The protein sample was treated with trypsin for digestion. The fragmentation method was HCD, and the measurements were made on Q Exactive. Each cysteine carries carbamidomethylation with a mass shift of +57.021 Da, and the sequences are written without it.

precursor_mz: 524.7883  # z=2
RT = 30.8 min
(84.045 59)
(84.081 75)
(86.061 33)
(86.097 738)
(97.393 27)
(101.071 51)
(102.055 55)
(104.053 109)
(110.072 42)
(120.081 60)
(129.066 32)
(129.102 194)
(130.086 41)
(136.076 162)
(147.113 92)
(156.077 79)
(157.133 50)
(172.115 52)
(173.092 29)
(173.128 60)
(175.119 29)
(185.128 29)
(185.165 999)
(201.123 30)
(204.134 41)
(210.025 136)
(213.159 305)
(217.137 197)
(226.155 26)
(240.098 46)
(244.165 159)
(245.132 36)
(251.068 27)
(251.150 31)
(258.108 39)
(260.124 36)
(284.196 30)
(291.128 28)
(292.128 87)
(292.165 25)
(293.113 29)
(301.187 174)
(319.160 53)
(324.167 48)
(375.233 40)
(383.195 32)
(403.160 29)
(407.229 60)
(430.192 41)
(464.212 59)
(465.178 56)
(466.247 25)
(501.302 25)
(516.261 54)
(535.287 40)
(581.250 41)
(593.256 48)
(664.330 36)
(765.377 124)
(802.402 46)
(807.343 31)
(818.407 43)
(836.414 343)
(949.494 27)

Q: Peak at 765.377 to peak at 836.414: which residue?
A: Observed 71.037, residue mass 71.037, matched to alanine (A).

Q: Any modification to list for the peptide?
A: No.

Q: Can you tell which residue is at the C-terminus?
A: Lysine [K].

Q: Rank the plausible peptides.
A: VIATEQYPK 99%

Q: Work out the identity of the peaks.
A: y1 at 147.113; y2 at 244.165; y3 at 407.229; y4 at 535.287; y5 at 664.330; y6 at 765.377; y6++ at 383.195; y7 at 836.414; y8 at 949.494; b2 at 213.159; b3 at 284.196; y1-H2O at 129.102; y1-NH3 at 130.086; y2-H2O at 226.155; y7-H2O at 818.407; y8-H2O++ at 466.247; a2 at 185.165; int IA-CO at 157.133; int AT at 173.092; int IA at 185.128; int EQ-H2O at 240.098; int EQ at 258.108; int QY at 292.128; int ATEQ at 430.192; imm(E-H2O) at 84.045; imm(K-NH3) at 84.081; imm(L/I) at 86.097; imm(Q) at 101.071; imm(E) at 102.055; imm(Y) at 136.076

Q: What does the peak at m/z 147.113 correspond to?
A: m/z 147.113 is labelled y1, which refers to the last residue (K), charge 1+.

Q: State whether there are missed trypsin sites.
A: There are none.

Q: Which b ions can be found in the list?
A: b2 and b3.

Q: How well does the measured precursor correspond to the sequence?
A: The computed m/z is 524.7873; the error is therefore +1.9 ppm.